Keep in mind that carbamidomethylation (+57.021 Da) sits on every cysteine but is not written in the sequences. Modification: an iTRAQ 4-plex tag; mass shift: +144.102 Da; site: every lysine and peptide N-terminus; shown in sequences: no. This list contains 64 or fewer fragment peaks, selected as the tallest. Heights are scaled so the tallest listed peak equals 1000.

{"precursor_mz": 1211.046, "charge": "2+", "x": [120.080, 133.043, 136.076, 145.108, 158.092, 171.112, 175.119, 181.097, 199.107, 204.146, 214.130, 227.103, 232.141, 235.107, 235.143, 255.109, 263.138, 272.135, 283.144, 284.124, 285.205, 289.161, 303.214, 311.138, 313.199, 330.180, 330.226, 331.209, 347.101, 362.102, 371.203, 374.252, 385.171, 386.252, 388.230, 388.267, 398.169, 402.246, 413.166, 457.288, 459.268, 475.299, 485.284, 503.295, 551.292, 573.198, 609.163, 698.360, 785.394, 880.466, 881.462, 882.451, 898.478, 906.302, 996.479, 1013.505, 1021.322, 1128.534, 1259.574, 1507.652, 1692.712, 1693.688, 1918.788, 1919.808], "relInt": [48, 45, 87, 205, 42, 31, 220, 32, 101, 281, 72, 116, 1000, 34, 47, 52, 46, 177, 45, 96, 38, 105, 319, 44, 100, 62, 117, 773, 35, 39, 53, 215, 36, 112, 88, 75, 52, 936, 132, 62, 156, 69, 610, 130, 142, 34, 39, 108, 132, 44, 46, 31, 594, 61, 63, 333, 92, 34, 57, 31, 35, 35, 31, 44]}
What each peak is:
- y1, 175.119
- y2, 289.161
- y3, 388.230
- y4, 551.292
- y5, 698.360
- y6, 785.394
- y7, 898.478
- y8, 1013.505
- y9, 1128.534
- y10, 1259.574
- y14, 1692.712
- y16, 1918.788
- b1, 232.141
- b2, 331.209
- b3, 402.246
- b4, 503.295
- y1-NH3, 158.092
- y2-NH3, 272.135
- y3-NH3, 371.203
- y7-H2O, 880.466
- y8-NH3, 996.479
- b2-H2O, 313.199
- b4-H2O, 485.284
- a1, 204.146
- a2, 303.214
- a3, 374.252
- a4, 475.299
- internal VA, 171.112
- internal TP-H2O, 181.097
- internal TP, 199.107
- internal PE, 227.103
- internal SF, 235.107
- internal YV-CO, 235.143
- internal YV, 263.138
- internal FY-CO, 283.144
- internal PEG, 284.124
- internal FY, 311.138
- internal GEC, 347.101
- internal MDD, 362.102
- internal TPEG, 385.171
- internal SFY, 398.169
- internal PEGE, 413.166
- internal PEGEC, 573.198
- imm. F, 120.080
- imm. C(cam), 133.043
- imm. Y, 136.076
- intact tag, 145.108
- y7-H2O 13C, 881.462
Peptide matches: {"SVATPEGECSMDDLSFYVNR": "99%"}
Calculated mass: 2420.0746 Da; Explained intensity: 88%

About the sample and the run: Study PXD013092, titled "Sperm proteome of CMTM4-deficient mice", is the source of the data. organism=Mus musculus. Sample details: material: sperm; itraq mix: Cmtm4 knockout and wild type. Digestion protease: trypsin. Note that the instrument was Q Exactive.